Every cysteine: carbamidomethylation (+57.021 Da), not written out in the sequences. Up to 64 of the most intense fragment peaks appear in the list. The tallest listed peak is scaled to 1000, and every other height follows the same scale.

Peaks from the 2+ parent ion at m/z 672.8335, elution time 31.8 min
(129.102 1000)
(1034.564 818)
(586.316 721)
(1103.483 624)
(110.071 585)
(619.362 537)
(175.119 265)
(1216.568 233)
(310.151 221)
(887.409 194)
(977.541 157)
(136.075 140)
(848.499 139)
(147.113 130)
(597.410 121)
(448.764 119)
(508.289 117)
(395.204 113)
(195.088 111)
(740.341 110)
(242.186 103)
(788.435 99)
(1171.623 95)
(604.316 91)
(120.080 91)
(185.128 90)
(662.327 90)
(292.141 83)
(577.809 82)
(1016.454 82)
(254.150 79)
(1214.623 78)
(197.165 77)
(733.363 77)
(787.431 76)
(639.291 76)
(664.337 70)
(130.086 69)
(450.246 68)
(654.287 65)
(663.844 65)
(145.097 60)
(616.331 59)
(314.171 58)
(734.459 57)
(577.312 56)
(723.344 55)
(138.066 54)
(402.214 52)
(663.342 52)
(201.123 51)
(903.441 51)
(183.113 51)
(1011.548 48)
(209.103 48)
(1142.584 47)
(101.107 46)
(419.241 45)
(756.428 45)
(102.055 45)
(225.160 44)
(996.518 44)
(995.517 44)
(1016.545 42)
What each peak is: y_1 +R (175.119), y_3 +PF (419.241), y_5 +GM(+31.99) (639.291), y_6 +T (740.341), y_7 +F (887.409), y_8 +E (1016.454), y_9 +S (1103.483), y_10 +L (1216.568), b_2 +KL (242.186), y_3-NH3 (402.214), b_2-NH3 (225.160), a_1 (101.107), imm. E (102.055), imm. F (120.080)
Possible identities: {"KLSEFTGM(+31.99)PFR": 0.90}
Monoisotopic mass: 1343.6544 Da; Precursor mass error: -1.4 ppm; Share of listed intensity explained: 22%; Cleavages seen: 8 of 10; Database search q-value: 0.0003; Protein: Aspartate ammonia-lyase (aspA, A0A2M8TWL4); Location: 256-266; Precursor neutral mass: 1343.652 Da; Residues the ladder does not order: G7-M8, P9-F10

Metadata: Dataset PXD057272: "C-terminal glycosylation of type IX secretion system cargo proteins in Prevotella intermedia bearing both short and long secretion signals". Organism: Prevotella intermedia ATCC 25611 = DSM 20706. The sample: strain: ATCC 25611; medium: brain-heart infusion and tryptic soy broth with hemin, vitamin K and cysteine; time: 24 h growth. The digestion used trypsin. Note that the instrument was Orbitrap Fusion Lumos.